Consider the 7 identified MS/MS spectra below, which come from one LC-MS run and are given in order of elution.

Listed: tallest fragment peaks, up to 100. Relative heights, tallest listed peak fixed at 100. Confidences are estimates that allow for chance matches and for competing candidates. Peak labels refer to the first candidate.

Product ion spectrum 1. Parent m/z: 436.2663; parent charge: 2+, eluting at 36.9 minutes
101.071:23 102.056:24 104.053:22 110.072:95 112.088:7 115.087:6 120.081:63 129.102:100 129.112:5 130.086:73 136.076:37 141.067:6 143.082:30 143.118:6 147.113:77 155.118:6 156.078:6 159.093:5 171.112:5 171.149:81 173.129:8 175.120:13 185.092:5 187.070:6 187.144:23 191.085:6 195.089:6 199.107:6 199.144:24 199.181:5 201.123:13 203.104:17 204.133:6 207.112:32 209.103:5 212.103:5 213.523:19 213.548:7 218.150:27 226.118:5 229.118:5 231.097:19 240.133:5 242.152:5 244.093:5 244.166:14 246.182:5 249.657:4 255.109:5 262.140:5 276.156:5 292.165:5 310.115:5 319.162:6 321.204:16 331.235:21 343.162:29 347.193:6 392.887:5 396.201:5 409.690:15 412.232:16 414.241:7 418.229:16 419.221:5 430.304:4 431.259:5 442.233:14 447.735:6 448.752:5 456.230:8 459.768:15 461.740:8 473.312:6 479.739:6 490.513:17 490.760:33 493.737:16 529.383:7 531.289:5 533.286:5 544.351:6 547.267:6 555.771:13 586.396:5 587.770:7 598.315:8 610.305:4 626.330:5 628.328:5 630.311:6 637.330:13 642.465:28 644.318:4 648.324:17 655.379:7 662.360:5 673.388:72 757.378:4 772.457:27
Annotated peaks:
102.056 E immonium
129.102 y(1)-H2O
130.086 y(1)-NH3
147.113 y(1)
171.149 a(2)
199.144 b(2)
201.123 y(2)-NH3
218.150 y(2)
331.235 y(3)
343.162 internal VEN
430.304 y(4)
442.233 b(4)
544.351 y(5)
655.379 y(6)-H2O
673.388 y(6)
772.457 y(7)
Assignment: VVENVIAK
Assignment confidence: almost certain, 99%
Competing matches: n/a

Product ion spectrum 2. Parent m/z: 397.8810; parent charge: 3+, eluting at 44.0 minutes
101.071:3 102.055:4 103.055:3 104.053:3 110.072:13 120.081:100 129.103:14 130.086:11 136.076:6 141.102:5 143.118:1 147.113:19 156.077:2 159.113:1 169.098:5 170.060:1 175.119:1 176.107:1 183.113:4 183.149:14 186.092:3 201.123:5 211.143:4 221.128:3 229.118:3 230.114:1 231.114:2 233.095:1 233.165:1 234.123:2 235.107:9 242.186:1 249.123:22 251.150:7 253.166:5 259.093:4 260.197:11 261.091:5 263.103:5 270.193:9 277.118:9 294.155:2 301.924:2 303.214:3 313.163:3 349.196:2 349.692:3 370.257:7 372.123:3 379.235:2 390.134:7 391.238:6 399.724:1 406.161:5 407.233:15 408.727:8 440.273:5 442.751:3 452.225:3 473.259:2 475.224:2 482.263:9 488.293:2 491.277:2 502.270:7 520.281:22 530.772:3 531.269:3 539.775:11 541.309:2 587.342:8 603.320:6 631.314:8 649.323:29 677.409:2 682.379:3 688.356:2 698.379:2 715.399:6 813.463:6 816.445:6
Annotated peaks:
101.071 Q immonium
110.072 H immonium
120.081 F immonium
129.103 y(1)-H2O
130.086 y(1)-NH3
147.113 y(1)
201.123 a(2)
221.128 internal FT-CO
229.118 b(2)
230.114 internal TQ
231.114 internal FT-H2O
235.107 internal DF-CO
249.123 internal FT
263.103 internal DF
303.214 y(2)
349.692 y(5)-NH3++
399.724 y(6)-H2O++
408.727 y(6)++
440.273 y(3)
473.259 y(7)-H2O++
482.263 y(7)++
530.772 y(8)-H2O++
531.269 y(8)-H2O++ M+1
539.775 y(8)++
587.342 y(4)
698.379 y(5)-NH3
715.399 y(5)
816.445 y(6)
Assignment: LDFTQFHRK
Assignment confidence: almost certain, 99%
Competing matches: n/a

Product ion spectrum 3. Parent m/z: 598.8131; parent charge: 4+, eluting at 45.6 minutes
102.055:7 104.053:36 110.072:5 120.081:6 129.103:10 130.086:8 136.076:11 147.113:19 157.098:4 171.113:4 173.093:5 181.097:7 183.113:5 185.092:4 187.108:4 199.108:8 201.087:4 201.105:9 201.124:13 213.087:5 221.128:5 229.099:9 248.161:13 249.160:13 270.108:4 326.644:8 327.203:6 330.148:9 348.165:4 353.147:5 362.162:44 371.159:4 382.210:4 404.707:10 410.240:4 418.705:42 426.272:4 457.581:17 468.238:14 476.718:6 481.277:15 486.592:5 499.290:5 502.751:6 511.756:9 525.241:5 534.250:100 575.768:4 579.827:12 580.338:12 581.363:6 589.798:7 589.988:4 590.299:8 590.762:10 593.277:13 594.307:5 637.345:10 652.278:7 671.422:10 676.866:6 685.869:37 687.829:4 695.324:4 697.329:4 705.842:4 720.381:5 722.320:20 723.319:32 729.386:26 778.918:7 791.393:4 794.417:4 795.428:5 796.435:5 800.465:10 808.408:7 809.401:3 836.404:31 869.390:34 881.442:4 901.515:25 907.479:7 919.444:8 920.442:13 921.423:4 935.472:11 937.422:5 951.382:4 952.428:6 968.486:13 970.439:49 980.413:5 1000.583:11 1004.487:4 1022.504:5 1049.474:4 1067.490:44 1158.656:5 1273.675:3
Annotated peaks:
102.055 E immonium
110.072 H immonium
129.103 y(1)-H2O
130.086 y(1)-NH3
147.113 y(1)
270.108 internal PDG
326.644 b(6)++
362.162 b(7)++
371.159 internal PDGT
418.705 b(8)++
457.581 y(13)+++
468.238 b(9)++
486.592 y(14)+++
502.751 b(10)-H2O++
511.756 b(10)++
579.827 y(11)++
594.307 precursor-H2O++++
637.345 y(12)++
652.278 b(6)
671.422 y(6)
676.866 y(13)-H2O++
685.869 y(13)++
687.829 b(14)-H2O++
695.324 a(7)
720.381 y(14)-H2O++
723.319 b(7)
729.386 y(14)++
778.918 y(15)++
800.465 y(7)
808.408 a(8)
836.404 b(8)
901.515 y(8)
907.479 a(9)
935.472 b(9)
1000.583 y(9)
1004.487 b(10)-H2O
1022.504 b(10)
1158.656 y(11)
1273.675 y(12)
Assignment: HRDGGEALVSPDGTVTEAPRTVK
Assignment confidence: almost certain, 99%
Competing matches: n/a
Probably co-isolated: MPTFESEETK (2+, m/z 599.77): b(2) 229.099, y(2) 248.161, b(3) 330.148, y(5) 593.277, y(6) 722.320, y(7) 869.390, b(8) 951.382, y(8) 970.439, y(9) 1067.490

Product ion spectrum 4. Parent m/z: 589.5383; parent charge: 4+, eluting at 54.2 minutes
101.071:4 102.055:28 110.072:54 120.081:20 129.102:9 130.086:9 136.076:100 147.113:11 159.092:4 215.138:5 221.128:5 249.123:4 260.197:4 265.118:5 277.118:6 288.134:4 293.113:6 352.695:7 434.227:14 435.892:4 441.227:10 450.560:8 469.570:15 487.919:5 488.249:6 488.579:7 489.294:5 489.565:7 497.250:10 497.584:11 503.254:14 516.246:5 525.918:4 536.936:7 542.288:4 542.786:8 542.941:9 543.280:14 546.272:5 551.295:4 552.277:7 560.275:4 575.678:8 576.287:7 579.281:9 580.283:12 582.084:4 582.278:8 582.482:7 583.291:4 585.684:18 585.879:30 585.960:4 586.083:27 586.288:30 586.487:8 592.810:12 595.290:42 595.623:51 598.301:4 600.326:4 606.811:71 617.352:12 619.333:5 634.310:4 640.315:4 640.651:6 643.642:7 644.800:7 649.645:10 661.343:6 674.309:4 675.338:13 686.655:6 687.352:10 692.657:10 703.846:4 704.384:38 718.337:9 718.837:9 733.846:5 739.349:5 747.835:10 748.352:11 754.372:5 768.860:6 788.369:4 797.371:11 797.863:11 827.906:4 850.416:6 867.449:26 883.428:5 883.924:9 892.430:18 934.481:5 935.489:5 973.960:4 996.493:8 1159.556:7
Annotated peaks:
102.055 E immonium
110.072 H immonium
120.081 F immonium
129.102 y(1)-H2O
130.086 y(1)-NH3
136.076 Y immonium
147.113 y(1)
159.092 W immonium
260.197 y(2)
288.134 b(2)
619.333 y(5)
674.309 b(11)++
747.835 b(12)++
850.416 b(6)
Assignment: TWRKYDTDHSGFIETEELK
Assignment confidence: highly likely, 90%
Competing matches: n/a

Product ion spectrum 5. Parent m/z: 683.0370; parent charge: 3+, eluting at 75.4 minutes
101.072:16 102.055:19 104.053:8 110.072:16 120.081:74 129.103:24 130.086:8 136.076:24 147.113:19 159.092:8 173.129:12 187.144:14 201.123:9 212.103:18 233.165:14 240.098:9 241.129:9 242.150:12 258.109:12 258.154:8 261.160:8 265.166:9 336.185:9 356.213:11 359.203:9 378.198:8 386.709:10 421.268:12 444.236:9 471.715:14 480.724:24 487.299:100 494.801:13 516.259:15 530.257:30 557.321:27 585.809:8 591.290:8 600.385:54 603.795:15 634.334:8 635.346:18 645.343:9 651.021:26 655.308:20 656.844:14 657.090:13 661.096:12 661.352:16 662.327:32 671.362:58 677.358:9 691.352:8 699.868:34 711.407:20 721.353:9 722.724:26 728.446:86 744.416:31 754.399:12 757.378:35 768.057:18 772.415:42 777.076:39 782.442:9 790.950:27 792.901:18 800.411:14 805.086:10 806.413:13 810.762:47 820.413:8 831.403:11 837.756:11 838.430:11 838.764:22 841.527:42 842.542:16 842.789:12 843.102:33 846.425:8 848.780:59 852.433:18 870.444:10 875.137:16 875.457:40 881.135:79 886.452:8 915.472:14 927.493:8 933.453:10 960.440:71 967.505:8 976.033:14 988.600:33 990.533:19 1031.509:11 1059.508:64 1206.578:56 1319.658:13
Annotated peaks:
101.072 Q immonium
102.055 E immonium
120.081 F immonium
129.103 y(1)-H2O
130.086 y(1)-NH3
147.113 y(1)
356.213 y(6)-NH3++
421.268 y(7)++
471.715 b(9)-H2O++
480.724 b(9)++
487.299 y(4)
494.801 y(8)++
530.257 b(10)++
600.385 y(5)
603.795 b(11)++
677.358 precursor-NH3+++
711.407 y(6)-NH3
728.446 y(6)
831.403 b(8)
841.527 y(7)
960.440 b(9)
988.600 y(8)
1031.509 a(10)
1059.508 b(10)
1206.578 b(11)
1319.658 b(12)
Assignment: DSSGRQLSEVFIQLPSRK
Assignment confidence: highly likely, 90%
Competing matches: n/a

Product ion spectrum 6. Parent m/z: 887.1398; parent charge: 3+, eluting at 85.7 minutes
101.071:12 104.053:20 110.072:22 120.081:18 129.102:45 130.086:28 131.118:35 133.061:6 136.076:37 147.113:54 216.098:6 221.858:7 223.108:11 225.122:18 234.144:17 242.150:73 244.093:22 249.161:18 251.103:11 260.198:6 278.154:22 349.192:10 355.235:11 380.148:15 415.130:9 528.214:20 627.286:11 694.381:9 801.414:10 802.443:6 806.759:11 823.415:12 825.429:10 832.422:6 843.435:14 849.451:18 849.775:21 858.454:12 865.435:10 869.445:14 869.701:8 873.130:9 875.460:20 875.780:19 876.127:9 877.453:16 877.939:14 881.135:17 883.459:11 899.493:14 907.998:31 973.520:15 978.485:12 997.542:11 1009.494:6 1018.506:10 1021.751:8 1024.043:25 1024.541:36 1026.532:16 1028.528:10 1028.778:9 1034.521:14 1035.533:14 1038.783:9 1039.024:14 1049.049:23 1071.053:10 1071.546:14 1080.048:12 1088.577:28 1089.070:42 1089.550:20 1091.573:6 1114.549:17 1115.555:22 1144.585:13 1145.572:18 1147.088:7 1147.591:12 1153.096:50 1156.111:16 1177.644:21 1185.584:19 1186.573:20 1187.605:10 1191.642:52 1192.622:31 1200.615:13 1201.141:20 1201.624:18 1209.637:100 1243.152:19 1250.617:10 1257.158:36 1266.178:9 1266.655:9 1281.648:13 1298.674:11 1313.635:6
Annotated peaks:
101.071 Q immonium
104.053 M immonium
129.102 y(1)-H2O
130.086 y(1)-NH3
136.076 Y immonium
147.113 y(1)
225.122 b(2)-NH3
242.150 b(2)
278.154 y(2)
349.192 y(3)
355.235 b(3)
806.759 y(21)+++
877.453 b(15)-H2O++
877.939 b(15)-NH3++
881.135 precursor-H2O+++
899.493 y(16)-NH3++
907.998 y(16)++
973.520 y(17)++
1024.043 y(18)++
1024.541 y(18)++ M+1
1049.049 b(18)++
1080.048 y(19)-NH3++
1088.577 y(19)++
1089.070 y(19)++ M+1
1144.585 y(20)-NH3++
1147.088 b(20)-H2O++
1147.591 b(20)-NH3++
1153.096 y(20)++
1156.111 b(20)++
1191.642 b(21)++
1200.615 y(21)-H2O++
1209.637 y(21)++
1257.158 b(22)++
Assignment: LQLEETMPSPYGRRIVPEITAMK
Assignment confidence: highly likely, 90%
Competing matches: n/a

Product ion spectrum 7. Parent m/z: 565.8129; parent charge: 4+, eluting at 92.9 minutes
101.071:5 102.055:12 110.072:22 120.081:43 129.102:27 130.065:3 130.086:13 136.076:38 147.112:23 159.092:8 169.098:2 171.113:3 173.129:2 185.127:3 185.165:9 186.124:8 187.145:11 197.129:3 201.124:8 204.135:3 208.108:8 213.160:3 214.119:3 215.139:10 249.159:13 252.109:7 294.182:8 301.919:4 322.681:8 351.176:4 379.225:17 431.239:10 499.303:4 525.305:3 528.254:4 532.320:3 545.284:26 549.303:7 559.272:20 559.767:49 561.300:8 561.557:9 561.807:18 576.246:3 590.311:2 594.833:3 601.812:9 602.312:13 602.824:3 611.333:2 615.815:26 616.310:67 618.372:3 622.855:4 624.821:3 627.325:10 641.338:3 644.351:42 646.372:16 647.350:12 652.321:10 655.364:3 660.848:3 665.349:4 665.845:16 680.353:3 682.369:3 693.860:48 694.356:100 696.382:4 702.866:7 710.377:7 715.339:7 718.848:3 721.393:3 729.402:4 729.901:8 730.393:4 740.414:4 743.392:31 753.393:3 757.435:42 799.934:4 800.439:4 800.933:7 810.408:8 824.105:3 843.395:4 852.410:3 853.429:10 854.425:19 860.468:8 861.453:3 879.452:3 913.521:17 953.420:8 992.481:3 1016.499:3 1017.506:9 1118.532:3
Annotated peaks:
101.071 a(1)
102.055 E immonium
110.072 H immonium
120.081 F immonium
129.102 y(1)-H2O
130.086 y(1)-NH3
147.112 y(1)
171.113 internal IG
185.165 internal LV-CO
186.124 internal VN-CO
208.108 b(2)-H2O
213.160 internal LV
214.119 internal VN
252.109 internal NH
294.182 y(2)
322.681 y(5)++
351.176 internal VNH
379.225 y(6)++
431.239 y(3)
528.254 y(4)-NH3
545.284 y(4)
559.272 b(10)-H2O++
559.767 b(10)-NH3++
561.300 precursor-H2O++++
561.557 precursor-NH3++++
561.807 precursor-NH3++++ M+1
576.246 b(5)-NH3
615.815 b(11)-H2O++
616.310 b(11)-NH3++
624.821 b(11)++
627.325 y(5)-NH3
644.351 y(5)
665.349 b(12)-H2O++
665.845 b(12)-NH3++
693.860 b(13)-H2O++
694.356 b(13)-NH3++
702.866 b(13)++
740.414 y(6)-NH3
743.392 b(14)-H2O++
757.435 y(6)
799.934 b(15)-H2O++
800.439 b(15)-NH3++
913.521 y(8)
1118.532 b(10)-NH3
Assignment: QPTHESRIGELVGVLVNHFK
Assignment confidence: highly likely, 90%
Competing matches: n/a

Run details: Organism of origin: Mus musculus. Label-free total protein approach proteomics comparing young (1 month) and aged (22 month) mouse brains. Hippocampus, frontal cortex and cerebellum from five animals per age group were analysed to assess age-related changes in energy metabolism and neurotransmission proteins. Conditions of this sample: strain: C57BL/10J; extract: SDS lysate, MED FASP LysC and trypsin digest. Enzyme used for proteolysis: trypsin. Setup: Q Exactive HF, HCD.